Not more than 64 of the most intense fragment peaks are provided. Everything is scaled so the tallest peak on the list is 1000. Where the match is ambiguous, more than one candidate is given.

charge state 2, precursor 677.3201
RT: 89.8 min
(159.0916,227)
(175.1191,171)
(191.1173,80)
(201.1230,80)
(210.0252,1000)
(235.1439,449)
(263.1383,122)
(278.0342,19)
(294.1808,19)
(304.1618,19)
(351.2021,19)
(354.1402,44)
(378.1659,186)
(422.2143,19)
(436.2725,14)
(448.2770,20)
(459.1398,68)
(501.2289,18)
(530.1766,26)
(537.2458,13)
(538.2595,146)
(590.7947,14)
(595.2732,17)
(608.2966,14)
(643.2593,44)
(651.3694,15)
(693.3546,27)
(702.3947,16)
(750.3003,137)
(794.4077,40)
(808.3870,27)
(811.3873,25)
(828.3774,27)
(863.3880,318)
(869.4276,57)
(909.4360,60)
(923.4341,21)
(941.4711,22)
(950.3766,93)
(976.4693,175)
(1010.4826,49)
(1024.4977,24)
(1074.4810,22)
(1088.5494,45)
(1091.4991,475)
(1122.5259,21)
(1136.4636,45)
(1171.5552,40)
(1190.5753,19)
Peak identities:
mz,ion
175.1191,y1 +R
304.1618,y2 +E
538.2595,y4 +YA
750.3003,y6 +N(-nh3)D
863.3880,y7 +L
976.4693,y8 +I
1091.4991,y9 +D
1190.5753,y10 +V
263.1383,b2 +YV
378.1659,b3 +D
1074.4810,y9-NH3
537.2458,y9-H2O 2+
235.1439,a2
Proposed sequence: YVDILN(-nh3)DYAER - more likely than not, 75%
Precursor neutral mass: 1352.626 Da

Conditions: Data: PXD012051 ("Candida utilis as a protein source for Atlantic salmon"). The sample comes from Salmo salar. Sample conditions: material: blood plasma. The enzyme used for digestion was trypsin. The data come from Q Exactive.